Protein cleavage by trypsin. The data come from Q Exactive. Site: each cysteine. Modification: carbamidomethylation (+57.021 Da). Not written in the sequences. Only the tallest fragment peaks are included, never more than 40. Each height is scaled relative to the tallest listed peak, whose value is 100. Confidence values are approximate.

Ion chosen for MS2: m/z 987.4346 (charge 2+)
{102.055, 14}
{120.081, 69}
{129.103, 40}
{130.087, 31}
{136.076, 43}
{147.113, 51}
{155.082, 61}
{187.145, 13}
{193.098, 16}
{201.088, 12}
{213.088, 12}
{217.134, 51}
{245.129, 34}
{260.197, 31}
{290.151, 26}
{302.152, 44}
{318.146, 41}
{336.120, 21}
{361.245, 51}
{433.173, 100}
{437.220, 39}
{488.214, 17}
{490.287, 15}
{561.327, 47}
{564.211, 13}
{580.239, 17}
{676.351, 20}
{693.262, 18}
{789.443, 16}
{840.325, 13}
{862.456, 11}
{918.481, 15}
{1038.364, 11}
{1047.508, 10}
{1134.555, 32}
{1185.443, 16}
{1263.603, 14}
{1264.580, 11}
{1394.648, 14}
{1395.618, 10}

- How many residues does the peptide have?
  It has 17 residues.

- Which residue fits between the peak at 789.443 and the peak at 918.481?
  gap=129.038; residue=glutamate (E); residue mass=129.043

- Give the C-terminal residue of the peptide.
  The residue is lysine (K).

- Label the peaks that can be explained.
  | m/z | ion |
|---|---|
| 102.055 | immonium E |
| 120.081 | immonium F |
| 129.103 | y1-H2O+ |
| 130.087 | y1-NH3+ |
| 136.076 | immonium Y |
| 147.113 | y1+ |
| 155.082 | int(PG) |
| 201.088 | int(AE) |
| 217.134 | a2+ |
| 245.129 | b2+ |
| 260.197 | y2+ |
| 302.152 | b3+ |
| 318.146 | int(PGY) |
| 336.120 | int(GYD) |
| 361.245 | y3+ |
| 433.173 | int(PGYD) |
| 490.287 | y4+ |
| 561.327 | y5+ |
| 564.211 | int(PGYDM) |
| 580.239 | b5+ |
| 676.351 | y6+ |
| 693.262 | b6-H2O+ |
| 789.443 | y7+ |
| 840.325 | b7+ |
| 918.481 | y8+ |
| 1047.508 | y9+ |
| 1134.555 | y10+ |
| 1185.443 | b10+ |
| 1263.603 | y11+ |
| 1394.648 | y12+ |

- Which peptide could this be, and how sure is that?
  FPGYDMESEELDAETLK (almost certain, 99%)